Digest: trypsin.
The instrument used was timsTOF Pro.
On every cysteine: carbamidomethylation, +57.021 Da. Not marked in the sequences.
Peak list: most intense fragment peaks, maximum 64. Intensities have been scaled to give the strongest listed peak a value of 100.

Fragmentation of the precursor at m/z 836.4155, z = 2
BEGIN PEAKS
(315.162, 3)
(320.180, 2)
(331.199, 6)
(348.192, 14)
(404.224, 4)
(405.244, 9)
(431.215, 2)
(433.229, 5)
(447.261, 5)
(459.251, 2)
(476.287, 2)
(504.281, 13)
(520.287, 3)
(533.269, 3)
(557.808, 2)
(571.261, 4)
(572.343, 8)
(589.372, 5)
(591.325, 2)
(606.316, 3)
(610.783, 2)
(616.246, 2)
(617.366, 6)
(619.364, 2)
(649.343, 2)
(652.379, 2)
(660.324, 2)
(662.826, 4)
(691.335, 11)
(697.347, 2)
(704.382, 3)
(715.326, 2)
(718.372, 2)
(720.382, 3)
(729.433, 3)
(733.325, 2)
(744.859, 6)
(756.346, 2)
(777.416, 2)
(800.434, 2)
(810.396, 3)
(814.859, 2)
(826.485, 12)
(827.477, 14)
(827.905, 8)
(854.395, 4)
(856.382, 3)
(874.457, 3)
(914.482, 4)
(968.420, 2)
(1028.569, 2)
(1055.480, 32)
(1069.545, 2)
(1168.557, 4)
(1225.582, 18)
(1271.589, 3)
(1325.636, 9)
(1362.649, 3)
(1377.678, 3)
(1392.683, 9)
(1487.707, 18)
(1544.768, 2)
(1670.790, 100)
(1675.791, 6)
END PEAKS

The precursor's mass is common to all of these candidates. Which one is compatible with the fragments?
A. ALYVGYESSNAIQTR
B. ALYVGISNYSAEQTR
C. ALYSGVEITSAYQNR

Chosen: B (ALYVGISNYSAEQTR). b and y ions matched to peaks: 8 for A, 13 for B and 4 for C.

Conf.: almost certain, 99%
Ion assignments: 404.22 [y_3+ +QTR] | 533.27 [y_4+ +E] | 691.34 [y_6+ +SA] | 854.40 [y_7+ +Y] | 1055.48 [y_9+ +SN] | 1168.56 [y_10+ +I] | 1225.58 [y_11+ +G] | 662.83 [y_12++ +V] | 1487.71 [y_13+ +Y] | 348.19 [b_3+ +ALY] | 447.26 [b_4+ +V] | 504.28 [b_5+ +G] | 617.37 [b_6+ +I] | 800.43 [b_8-H2O+] | 476.29 [a_5+] | 589.37 [a_6+] | 827.91 [parent-NH3++]